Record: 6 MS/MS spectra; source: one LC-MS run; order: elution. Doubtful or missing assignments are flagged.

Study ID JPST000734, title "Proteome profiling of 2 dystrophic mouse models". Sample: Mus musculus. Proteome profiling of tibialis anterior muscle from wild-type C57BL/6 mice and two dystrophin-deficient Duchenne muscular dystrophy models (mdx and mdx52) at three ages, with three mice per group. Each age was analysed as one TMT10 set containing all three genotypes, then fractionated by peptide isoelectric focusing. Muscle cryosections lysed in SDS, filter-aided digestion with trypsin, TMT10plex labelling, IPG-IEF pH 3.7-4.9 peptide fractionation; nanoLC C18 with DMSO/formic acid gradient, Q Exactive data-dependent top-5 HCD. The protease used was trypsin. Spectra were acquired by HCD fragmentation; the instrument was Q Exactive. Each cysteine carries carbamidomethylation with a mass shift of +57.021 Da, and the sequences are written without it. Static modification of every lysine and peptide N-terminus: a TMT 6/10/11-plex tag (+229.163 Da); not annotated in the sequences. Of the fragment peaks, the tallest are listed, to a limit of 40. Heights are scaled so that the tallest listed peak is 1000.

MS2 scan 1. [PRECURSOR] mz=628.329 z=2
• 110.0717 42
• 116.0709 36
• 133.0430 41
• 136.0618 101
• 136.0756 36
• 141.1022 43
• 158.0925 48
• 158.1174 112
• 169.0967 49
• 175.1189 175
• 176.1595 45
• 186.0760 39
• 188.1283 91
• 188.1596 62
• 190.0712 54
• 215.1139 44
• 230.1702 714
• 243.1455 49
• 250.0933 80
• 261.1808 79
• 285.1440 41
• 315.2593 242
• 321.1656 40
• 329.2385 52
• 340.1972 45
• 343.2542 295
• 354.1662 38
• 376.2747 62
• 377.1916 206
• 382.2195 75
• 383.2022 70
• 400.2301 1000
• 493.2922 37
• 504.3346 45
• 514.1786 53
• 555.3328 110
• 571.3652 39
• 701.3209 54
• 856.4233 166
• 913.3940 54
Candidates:
1. LPDEGDPAGR (confidence 90%)
Modifications: only the fixed ones; Taxon: Mus musculus
Fragment matches:
• 110.0717 42 = none
• 116.0709 36 = none
• 133.0430 41 = none
• 136.0618 101 = none
• 136.0756 36 = none
• 141.1022 43 = internal PA-CO
• 158.0925 48 = y1-NH3
• 158.1174 112 = none
• 169.0967 49 = internal PA
• 175.1189 175 = y1
• 176.1595 45 = none
• 186.0760 39 = none
• 188.1283 91 = none
• 188.1596 62 = none
• 190.0712 54 = none
• 215.1139 44 = y2-NH3
• 230.1702 714 = intact tag
• 243.1455 49 = none
• 250.0933 80 = none
• 261.1808 79 = none
• 285.1440 41 = none
• 315.2593 242 = a1
• 321.1656 40 = none
• 329.2385 52 = none
• 340.1972 45 = none
• 343.2542 295 = b1
• 354.1662 38 = none
• 376.2747 62 = none
• 377.1916 206 = none
• 382.2195 75 = y4-H2O
• 383.2022 70 = y4-NH3
• 400.2301 1000 = y4
• 493.2922 37 = none
• 504.3346 45 = none
• 514.1786 53 = internal PDEGD
• 555.3328 110 = b3
• 571.3652 39 = none
• 701.3209 54 = y7
• 856.4233 166 = b6
• 913.3940 54 = y9

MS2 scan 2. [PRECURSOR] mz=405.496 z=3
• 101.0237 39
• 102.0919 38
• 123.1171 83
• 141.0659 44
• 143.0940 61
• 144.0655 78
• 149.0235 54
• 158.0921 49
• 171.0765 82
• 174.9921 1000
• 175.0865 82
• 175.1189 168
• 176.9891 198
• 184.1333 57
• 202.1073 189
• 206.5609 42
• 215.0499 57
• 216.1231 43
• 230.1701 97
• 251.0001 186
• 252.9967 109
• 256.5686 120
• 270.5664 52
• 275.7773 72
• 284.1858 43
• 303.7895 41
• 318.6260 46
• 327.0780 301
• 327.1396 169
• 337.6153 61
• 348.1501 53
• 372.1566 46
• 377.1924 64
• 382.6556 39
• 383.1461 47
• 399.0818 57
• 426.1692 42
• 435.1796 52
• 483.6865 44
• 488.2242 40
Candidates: unassigned

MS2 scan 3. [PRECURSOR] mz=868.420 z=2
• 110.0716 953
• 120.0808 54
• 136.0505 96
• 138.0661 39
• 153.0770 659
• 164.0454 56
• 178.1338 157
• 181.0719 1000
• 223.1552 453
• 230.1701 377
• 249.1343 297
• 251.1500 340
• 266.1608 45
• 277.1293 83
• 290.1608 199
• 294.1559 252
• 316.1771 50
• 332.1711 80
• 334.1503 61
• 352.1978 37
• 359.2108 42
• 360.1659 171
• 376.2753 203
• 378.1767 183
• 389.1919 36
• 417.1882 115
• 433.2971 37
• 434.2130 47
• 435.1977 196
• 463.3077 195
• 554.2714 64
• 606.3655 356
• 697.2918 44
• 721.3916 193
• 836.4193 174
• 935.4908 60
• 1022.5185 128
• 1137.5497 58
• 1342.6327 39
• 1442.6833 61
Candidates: no peptide assigned

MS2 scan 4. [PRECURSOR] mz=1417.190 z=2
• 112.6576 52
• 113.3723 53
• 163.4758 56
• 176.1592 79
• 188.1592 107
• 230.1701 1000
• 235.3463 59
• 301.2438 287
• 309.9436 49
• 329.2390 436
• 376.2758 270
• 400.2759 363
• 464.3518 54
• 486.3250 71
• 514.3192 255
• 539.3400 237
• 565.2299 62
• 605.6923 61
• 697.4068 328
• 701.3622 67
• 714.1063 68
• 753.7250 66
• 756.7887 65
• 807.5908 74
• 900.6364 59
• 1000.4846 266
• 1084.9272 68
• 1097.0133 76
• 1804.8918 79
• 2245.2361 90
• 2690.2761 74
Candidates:
1. VANPSGNLTDTYVQDCGDGTYK (confidence 90%)
Modifications: only the fixed ones; Taxon: Mus musculus
Fragment matches:
• 112.6576 52 = none
• 113.3723 53 = none
• 163.4758 56 = none
• 176.1592 79 = none
• 188.1592 107 = none
• 230.1701 1000 = intact tag
• 235.3463 59 = none
• 301.2438 287 = a1
• 309.9436 49 = none
• 329.2390 436 = b1
• 376.2758 270 = y1
• 400.2759 363 = b2
• 464.3518 54 = none
• 486.3250 71 = a3
• 514.3192 255 = b3
• 539.3400 237 = y2
• 565.2299 62 = none
• 605.6923 61 = none
• 697.4068 328 = y4
• 701.3622 67 = none
• 714.1063 68 = none
• 753.7250 66 = none
• 756.7887 65 = none
• 807.5908 74 = none
• 900.6364 59 = none
• 1000.4846 266 = none
• 1084.9272 68 = none
• 1097.0133 76 = none
• 1804.8918 79 = b15
• 2245.2361 90 = none
• 2690.2761 74 = none

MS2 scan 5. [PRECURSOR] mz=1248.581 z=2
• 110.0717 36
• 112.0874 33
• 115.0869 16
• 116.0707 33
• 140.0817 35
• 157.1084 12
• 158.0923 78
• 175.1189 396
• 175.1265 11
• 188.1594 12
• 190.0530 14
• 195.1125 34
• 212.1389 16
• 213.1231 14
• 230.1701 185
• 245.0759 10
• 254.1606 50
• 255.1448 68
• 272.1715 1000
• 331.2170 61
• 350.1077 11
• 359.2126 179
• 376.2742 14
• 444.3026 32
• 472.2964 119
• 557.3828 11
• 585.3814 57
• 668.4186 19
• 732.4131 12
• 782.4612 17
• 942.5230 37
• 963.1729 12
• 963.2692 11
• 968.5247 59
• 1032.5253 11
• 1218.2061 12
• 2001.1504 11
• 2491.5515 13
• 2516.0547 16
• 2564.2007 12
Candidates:
1. ELLM[Oxidation]NADVICCTCVGAGDPR (confidence 90%)
Modifications: oxidation on M4; Taxon: Mus musculus
Fragment matches:
• 110.0717 36 = none
• 112.0874 33 = imm(R-NH3)
• 115.0869 16 = none
• 116.0707 33 = none
• 140.0817 35 = none
• 157.1084 12 = y1-H2O
• 158.0923 78 = y1-NH3
• 175.1189 396 = y1
• 175.1265 11 = none
• 188.1594 12 = none
• 190.0530 14 = none
• 195.1125 34 = none
• 212.1389 16 = none
• 213.1231 14 = none
• 230.1701 185 = intact tag
• 245.0759 10 = none
• 254.1606 50 = y2-H2O
• 255.1448 68 = y2-NH3
• 272.1715 1000 = y2
• 331.2170 61 = a1
• 350.1077 11 = none
• 359.2126 179 = b1
• 376.2742 14 = none
• 444.3026 32 = a2
• 472.2964 119 = b2
• 557.3828 11 = a3
• 585.3814 57 = b3
• 668.4186 19 = b4-CH4SO
• 732.4131 12 = b4
• 782.4612 17 = b5-CH4SO
• 942.5230 37 = none
• 963.1729 12 = none
• 963.2692 11 = none
• 968.5247 59 = b7-CH4SO
• 1032.5253 11 = b7
• 1218.2061 12 = none
• 2001.1504 11 = none
• 2491.5515 13 = none
• 2516.0547 16 = none
• 2564.2007 12 = none

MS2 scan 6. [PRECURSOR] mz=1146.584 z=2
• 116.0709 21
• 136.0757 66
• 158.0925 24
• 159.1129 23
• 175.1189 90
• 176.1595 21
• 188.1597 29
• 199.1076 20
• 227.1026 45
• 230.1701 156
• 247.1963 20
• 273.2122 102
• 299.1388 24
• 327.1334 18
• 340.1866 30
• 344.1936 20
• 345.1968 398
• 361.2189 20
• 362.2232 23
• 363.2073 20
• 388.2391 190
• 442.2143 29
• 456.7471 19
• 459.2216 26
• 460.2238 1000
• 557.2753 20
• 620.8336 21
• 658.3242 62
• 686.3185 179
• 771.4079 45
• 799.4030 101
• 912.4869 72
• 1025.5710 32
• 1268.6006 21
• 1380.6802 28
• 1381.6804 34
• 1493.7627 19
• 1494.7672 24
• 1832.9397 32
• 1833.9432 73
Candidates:
1. DDPEIILNTTTYYYSVR (confidence 99%)
Modifications: only the fixed ones; Taxon: Mus musculus
Fragment matches:
• 116.0709 21 = none
• 136.0757 66 = imm(Y)
• 158.0925 24 = y1-NH3
• 159.1129 23 = none
• 175.1189 90 = y1
• 176.1595 21 = none
• 188.1597 29 = none
• 199.1076 20 = internal PE-CO
• 227.1026 45 = internal PE
• 230.1701 156 = intact tag
• 247.1963 20 = none
• 273.2122 102 = none
• 299.1388 24 = internal YY-CO
• 327.1334 18 = internal YY
• 340.1866 30 = internal PEI
• 344.1936 20 = y3-NH3
• 345.1968 398 = b1
• 361.2189 20 = y3
• 362.2232 23 = none
• 363.2073 20 = none
• 388.2391 190 = none
• 442.2143 29 = b2-H2O
• 456.7471 19 = none
• 459.2216 26 = none
• 460.2238 1000 = b2
• 557.2753 20 = b3
• 620.8336 21 = none
• 658.3242 62 = a4
• 686.3185 179 = b4
• 771.4079 45 = a5
• 799.4030 101 = b5
• 912.4869 72 = b6
• 1025.5710 32 = b7
• 1268.6006 21 = none
• 1380.6802 28 = y11
• 1381.6804 34 = y11 isotope
• 1493.7627 19 = y12
• 1494.7672 24 = y12 isotope
• 1832.9397 32 = y15
• 1833.9432 73 = none